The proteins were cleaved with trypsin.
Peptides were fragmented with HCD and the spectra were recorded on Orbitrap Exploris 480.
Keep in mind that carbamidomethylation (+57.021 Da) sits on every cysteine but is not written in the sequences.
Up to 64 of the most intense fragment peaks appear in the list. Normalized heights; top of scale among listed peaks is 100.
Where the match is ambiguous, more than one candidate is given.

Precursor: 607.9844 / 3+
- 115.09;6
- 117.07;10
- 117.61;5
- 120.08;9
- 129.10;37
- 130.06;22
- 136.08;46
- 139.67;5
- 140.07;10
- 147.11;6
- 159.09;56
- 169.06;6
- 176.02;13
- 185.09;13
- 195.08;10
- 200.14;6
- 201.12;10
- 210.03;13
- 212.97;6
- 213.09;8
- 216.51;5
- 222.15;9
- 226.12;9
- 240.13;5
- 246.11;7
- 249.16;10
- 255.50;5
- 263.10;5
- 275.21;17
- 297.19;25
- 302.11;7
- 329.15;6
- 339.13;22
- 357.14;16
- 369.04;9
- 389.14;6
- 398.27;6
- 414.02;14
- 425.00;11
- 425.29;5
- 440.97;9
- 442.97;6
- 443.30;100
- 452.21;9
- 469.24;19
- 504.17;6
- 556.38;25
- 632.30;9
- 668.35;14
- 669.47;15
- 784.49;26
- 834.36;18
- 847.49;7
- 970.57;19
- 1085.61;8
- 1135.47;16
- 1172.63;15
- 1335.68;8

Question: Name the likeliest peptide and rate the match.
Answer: QTGSLYSDWDLLPAKK (0.99)

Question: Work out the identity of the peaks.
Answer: 147.11 = y1, 275.21 = y2, 443.30 = y4, 222.15 = y4^2, 556.38 = y5, 669.47 = y6, 784.49 = y7, 970.57 = y8, 1085.61 = y9, 1172.63 = y10, 1335.68 = y11, 668.35 = y11^2, 129.10 = y1-H2O, 213.09 = b2-NH3, 357.14 = b4-NH3, 469.24 = b5-H2O, 632.30 = b6-H2O, 834.36 = b8-H2O, 1135.47 = b10-H2O, 200.14 = int(AK), 201.12 = int(SL), 246.11 = int(TGS), 297.19 = int(PAK), 302.11 = int(DW), 389.14 = int(SDW), 504.17 = int(SDWD), 136.08 = imm Y, 159.09 = imm W

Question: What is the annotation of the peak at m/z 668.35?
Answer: m/z 668.35 is due to y11^2, that is, the last 11 residues (YSDWDLLPAKK), charge 2+.